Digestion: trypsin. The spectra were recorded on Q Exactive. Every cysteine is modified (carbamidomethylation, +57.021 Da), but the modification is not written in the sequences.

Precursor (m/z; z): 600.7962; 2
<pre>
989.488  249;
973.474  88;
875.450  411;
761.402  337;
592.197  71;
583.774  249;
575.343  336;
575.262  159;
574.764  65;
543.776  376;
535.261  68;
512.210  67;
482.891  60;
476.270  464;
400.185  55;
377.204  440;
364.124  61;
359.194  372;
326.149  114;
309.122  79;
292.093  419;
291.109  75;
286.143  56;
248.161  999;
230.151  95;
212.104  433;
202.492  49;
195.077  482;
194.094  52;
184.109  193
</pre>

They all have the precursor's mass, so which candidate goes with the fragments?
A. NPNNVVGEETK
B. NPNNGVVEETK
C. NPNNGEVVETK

C, which is NPNNGEVVETK.

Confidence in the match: 99%
Labelled peaks:
184.109,a2
194.094,b2-H2O
195.077,b2-NH3
212.104,b2
230.151,y2-H2O
248.161,y2
286.143,int. GEV
309.122,b3-NH3
326.149,b3
359.194,y3-H2O
377.204,y3
400.185,int. NGEV
476.270,y4
512.210,int. PNNGE
535.261,y10-NH3^2
543.776,y10^2
575.343,y5
761.402,y7
875.450,y8
989.488,y9